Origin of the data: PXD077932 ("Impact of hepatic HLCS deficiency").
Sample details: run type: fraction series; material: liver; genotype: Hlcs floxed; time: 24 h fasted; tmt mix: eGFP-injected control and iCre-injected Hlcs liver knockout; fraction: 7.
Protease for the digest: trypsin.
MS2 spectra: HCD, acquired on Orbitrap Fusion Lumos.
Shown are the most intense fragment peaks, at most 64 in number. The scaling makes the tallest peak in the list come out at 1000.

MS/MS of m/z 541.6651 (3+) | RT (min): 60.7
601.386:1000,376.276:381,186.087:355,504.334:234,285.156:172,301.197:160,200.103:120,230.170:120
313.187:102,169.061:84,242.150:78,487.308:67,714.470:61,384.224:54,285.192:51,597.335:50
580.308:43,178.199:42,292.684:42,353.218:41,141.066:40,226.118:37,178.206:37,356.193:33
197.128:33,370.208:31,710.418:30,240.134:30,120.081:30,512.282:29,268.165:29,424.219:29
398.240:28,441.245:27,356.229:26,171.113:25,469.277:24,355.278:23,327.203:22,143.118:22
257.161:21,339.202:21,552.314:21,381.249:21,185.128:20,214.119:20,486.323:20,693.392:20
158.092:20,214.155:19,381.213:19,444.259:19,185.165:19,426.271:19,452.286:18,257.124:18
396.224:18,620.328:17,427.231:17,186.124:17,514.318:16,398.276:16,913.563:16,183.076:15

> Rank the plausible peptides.
ANVIAAGLAQIPQK[TMT6plex]
Assignment confidence: very high, 99%

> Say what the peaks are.
376.276: y1; 504.334: y2; 601.386: y3; 301.197: y3++; 714.470: y4; 913.563: y6; 186.087: b2; 285.156: b3; 398.240: b4; 469.277: b5; 597.335: b7; 710.418: b8; 486.323: y2-H2O; 487.308: y2-NH3; 292.684: y3-NH3++; 169.061: b2-NH3; 381.213: b4-NH3; 580.308: b7-NH3; 693.392: b8-NH3; 158.092: a2; 257.161: a3; 143.118: GL-CO internal; 171.113: GL internal; 185.128: IA internal; 186.124: NV-CO internal; 200.103: AQ internal; 214.119: NV internal; 214.155: QI-CO internal; 226.118: PQ internal; 242.150: QI internal; 313.187: LAQ internal; 327.203: NVI internal; 339.202: QIP internal; 370.208: GLAQ internal; 426.271: LAQI internal; 230.170: whole tag

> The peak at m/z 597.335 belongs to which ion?
The peak at m/z 597.335 is b7: the first 7 residues (ANVIAAG), charge 1+.

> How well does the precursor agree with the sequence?
The computed m/z is 541.6646; the error is therefore +1.0 ppm.